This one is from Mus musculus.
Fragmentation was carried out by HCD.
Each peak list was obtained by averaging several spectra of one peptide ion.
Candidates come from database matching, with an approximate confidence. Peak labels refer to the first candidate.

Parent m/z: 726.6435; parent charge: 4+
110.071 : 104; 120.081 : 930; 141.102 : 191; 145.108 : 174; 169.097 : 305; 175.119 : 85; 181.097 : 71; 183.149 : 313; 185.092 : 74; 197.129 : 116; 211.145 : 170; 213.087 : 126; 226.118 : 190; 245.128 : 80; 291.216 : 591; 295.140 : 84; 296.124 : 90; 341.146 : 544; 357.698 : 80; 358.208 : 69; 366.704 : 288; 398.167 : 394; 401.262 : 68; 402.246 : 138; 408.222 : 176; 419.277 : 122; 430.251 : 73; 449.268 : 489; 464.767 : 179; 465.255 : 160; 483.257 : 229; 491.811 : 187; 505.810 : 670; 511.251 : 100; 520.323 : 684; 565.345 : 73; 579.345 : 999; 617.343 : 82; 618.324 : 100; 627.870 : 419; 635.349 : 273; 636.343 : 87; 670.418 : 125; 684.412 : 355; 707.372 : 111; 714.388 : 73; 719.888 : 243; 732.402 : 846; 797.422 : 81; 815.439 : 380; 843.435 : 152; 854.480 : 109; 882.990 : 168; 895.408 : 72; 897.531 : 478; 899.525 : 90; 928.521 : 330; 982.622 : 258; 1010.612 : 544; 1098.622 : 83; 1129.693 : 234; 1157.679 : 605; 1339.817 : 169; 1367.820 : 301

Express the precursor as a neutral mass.
2902.545 Da, which is the difference m/z − 1.00728 multiplied by 4.

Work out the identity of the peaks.
y1+ 291.216; y2+ 419.277; y3+ 520.323; y4+ 635.349; y5+ 732.402; y5++ 366.704; b2+ 430.251; b7+ 897.531; b7++ 449.268; b8+ 1010.612; b8++ 505.810; b9+ 1157.679; b9++ 579.345; b10++ 627.870; b11+ 1367.820; b11++ 684.412; b15++ 854.480; b16++ 882.990; y2-H2O+ 401.262; y4-H2O+ 617.343; y4-NH3+ 618.324; y5-H2O+ 714.388; y5-H2O++ 357.698; y6-H3PO4+ 815.439; y6-H2O+ 895.408; y6-H3PO4++ 408.222; y7-H3PO4+ 928.521; y7-H3PO4++ 464.767; y9-H3PO4+ 1098.622; y13-H3PO4++ 719.888; a8+ 982.622; a9+ 1129.693; a11+ 1339.817; PA-CO internal 141.102; PA internal 169.097; PI-CO internal 183.149; PD-CO internal 185.092; PI internal 211.145; PD internal 213.087; PAG internal 226.118; FP internal 245.128; PAGD internal 341.146; IFP internal 358.208; PAGDG internal 398.167; PAGDGL internal 511.251; imm(F) 120.081; cleaved tag 145.108; y4+ isotope 636.343

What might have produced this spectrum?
{"[iTRAQ4plex]-ERPISLGIFPLPAGDGLLT[Phospho]PDTQK[iTRAQ4plex]": 0.99}